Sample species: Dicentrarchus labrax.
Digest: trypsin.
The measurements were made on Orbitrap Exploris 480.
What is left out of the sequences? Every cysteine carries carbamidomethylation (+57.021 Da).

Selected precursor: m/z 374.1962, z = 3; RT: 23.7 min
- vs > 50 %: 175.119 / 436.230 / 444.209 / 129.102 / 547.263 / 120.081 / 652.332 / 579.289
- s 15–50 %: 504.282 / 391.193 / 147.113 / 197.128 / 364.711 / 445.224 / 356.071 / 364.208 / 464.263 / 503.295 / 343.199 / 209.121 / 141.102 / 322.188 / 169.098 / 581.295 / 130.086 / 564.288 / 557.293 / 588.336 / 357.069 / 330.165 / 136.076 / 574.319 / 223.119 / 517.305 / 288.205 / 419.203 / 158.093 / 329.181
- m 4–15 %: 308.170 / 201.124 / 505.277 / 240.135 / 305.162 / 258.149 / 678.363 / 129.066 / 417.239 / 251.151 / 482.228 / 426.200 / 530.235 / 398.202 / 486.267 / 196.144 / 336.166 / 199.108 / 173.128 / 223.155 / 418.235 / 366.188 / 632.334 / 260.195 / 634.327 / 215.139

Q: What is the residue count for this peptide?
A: 9 residues.

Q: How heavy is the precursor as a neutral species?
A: Result 1119.567 Da; calc: (m/z − 1.00728) × 3.

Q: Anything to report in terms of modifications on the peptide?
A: The answer is no.

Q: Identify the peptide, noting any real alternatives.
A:
1) KEADIQNFR, probability 0.99

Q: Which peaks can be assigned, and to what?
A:
- y1, 175.12
- y2, 322.19
- y3, 436.23
- y4, 564.29
- b3, 329.18
- b4, 444.21
- b5, 557.29
- y1-NH3, 158.09
- y2-NH3, 305.16
- y3-NH3, 419.20
- y4-NH3, 547.26
- b2-H2O, 240.14
- b4-H2O, 426.20
- b7-H2O^2+, 391.19
- imm. F, 120.08

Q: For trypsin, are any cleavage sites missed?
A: 1 skipped, after K1.

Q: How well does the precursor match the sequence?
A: The computed m/z is 374.1964; the error is therefore -0.4 ppm.

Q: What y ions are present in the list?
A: y1, y2, y3 and y4.

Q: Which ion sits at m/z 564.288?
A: That's y4 at m/z 564.288, in other words the last 4 residues (QNFR), charge 1+.